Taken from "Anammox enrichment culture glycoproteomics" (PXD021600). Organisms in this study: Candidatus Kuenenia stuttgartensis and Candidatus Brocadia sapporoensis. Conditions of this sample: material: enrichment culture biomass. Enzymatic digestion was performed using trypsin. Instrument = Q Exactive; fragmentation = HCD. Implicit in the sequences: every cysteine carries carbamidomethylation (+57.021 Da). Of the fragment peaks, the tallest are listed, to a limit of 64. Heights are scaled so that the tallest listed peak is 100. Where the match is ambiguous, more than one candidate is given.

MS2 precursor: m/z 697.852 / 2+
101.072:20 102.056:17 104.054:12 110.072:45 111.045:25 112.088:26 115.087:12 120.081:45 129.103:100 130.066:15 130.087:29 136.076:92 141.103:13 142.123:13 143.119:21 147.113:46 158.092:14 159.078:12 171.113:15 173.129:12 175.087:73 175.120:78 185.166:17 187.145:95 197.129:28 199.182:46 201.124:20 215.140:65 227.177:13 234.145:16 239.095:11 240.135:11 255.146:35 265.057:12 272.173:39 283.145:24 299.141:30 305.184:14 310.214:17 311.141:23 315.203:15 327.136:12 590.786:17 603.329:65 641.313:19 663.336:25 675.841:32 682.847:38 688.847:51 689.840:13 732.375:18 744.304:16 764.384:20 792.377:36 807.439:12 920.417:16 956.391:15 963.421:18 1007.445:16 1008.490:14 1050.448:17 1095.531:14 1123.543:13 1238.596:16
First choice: ITISPEEPFSPR with a sodium ion in place of a proton (+21.982 Da); the site is not settled, 90%
Protein: Nitrite oxidoreductase subunit C (nrxC, Q1PZD4); Position in protein: 143-154; Precursor neutral mass: 1393.689 Da
Ions assigned: 102.056 is E immonium; 112.088 is R-NH3 immonium; 120.081 is F immonium; 158.092 is y1-NH3; 175.120 is y1; 187.145 is a2; 197.129 is b2-H2O; 215.140 is b2; 255.146 is y2-NH3; 272.173 is y2; 310.214 is b3-H2O; 590.786 is y10++; 603.329 is y5; 641.313 is y11++; 663.336 is b6; 688.847 is prec-H2O++; 732.375 is y6; 764.384 is a7; 792.377 is b7; 963.421 is y8-NH3; 1050.448 is y9-NH3; 1095.531 is a10; 1123.543 is b10